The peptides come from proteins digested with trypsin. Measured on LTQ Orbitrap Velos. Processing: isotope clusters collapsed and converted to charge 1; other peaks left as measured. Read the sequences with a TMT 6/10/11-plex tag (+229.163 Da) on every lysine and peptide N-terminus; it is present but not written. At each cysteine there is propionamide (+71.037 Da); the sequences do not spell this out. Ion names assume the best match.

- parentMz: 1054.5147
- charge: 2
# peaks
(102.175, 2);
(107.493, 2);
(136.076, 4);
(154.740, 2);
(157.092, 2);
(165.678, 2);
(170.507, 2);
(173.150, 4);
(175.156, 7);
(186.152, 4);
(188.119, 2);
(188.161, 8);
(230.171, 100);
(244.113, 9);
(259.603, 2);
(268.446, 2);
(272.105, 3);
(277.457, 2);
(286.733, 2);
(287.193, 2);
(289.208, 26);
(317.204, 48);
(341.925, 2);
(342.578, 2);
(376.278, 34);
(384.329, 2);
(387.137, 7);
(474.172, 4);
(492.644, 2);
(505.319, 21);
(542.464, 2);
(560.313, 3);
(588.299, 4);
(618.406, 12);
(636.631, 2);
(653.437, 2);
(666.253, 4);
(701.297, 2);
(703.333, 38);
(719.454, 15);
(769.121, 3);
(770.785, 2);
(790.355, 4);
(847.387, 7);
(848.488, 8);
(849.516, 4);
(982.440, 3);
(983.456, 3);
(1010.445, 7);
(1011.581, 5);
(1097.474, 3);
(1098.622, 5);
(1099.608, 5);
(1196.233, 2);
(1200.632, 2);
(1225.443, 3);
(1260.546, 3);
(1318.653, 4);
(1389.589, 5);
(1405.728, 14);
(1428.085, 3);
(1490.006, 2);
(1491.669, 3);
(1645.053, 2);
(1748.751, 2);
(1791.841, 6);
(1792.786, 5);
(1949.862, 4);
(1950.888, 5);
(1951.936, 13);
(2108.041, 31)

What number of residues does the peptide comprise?
14 residues in total.

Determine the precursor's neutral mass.
M = (m/z − 1.00728) × 2 = 2107.015 Da.

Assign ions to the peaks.
immonium Y (136.08), whole tag (230.17), a1 (289.21), b1 (317.20), y1 (376.28), int. PCD (387.14), y2 (505.32), a3 (560.31), b3 (588.30), y3 (618.41), b4 (703.33), y4 (719.45), b5 (790.36), b6 (847.39), y5 (848.49), b7 (1010.45), b8 (1097.47), b9 (1260.55), b10 (1389.59), y10 (1405.73), y13 (1791.84), precursor (2108.04)

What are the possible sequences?
SPCDSGYSYETIEK
Conf.: confident

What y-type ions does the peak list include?
y1, y2, y3, y4, y5, y10 and y13.

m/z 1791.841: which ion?
The peak at m/z 1791.841 is y13: the last 13 residues (PCDSGYSYETIEK), charge 1+.

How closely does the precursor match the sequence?
Calculated m/z: 1054.5165; error: -1.7 ppm.

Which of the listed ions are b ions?
b1, b3, b4, b5, b6, b7, b8, b9 and b10.